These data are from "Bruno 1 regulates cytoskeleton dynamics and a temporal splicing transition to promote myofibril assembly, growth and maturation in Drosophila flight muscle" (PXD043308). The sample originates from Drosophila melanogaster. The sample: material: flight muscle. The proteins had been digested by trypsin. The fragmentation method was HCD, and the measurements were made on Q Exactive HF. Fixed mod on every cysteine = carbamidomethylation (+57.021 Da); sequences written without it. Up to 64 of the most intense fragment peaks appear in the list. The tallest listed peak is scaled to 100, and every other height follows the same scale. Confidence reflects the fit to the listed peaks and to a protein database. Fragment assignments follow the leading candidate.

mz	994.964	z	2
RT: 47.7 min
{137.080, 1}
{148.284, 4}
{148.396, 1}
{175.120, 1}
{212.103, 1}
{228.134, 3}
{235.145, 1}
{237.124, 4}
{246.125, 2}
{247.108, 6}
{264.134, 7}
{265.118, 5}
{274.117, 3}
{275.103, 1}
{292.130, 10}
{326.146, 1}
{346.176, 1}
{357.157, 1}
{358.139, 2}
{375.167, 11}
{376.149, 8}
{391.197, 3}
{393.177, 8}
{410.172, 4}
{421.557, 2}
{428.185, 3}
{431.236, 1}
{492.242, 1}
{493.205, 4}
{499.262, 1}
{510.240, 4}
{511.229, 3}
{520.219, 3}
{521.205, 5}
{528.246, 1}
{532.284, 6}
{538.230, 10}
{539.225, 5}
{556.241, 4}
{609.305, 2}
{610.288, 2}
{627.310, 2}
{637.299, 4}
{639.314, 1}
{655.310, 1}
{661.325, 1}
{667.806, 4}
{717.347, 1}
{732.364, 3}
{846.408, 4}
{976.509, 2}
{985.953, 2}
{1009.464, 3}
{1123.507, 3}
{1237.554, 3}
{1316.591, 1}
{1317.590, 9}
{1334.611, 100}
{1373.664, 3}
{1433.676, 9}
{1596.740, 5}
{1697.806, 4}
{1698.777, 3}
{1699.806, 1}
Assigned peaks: 175.120 = y1, 431.236 = y4, 532.284 = y5, 661.325 = y6, 732.364 = y7, 846.408 = y8, 1009.464 = y9, 1123.507 = y10, 1237.554 = y11, 1334.611 = y12, 667.806 = y12++, 1433.676 = y13, 717.347 = y13++, 1596.740 = y14, 1697.806 = y15, 292.130 = b2, 393.177 = b3, 556.241 = b4, 655.310 = b5, 1316.591 = y12-H2O, 1317.590 = y12-NH3, 274.117 = b2-H2O, 275.103 = b2-NH3, 375.167 = b3-H2O, 376.149 = b3-NH3, 538.230 = b4-H2O, 637.299 = b5-H2O, 264.134 = a2, 528.246 = a4, 627.310 = a5, 985.953 = parent-H2O++, 212.103 = internal-PN, 237.124 = internal-YT-CO, 247.108 = internal-YT-H2O, 265.118 = internal-YT, 326.146 = internal-PNN, 410.172 = internal-YTY-H2O, 428.185 = internal-YTY
Candidate: QYTYVPNNYNAETAANR
Confidence: confident, 99%
Close rivals: none
Modified residues: none
Formula: C86H125N25O30
Calculated mass: 1987.9024 Da
Intensity explained: 80%
Bonds covered: 13 of 16
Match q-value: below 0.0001
Protein: Isoform Larval muscle of Alpha-actinin, sarcomeric (Actn, P18091-3)
Residues: 270-286
Organism: Drosophila melanogaster
Measured neutral mass: 1987.913 Da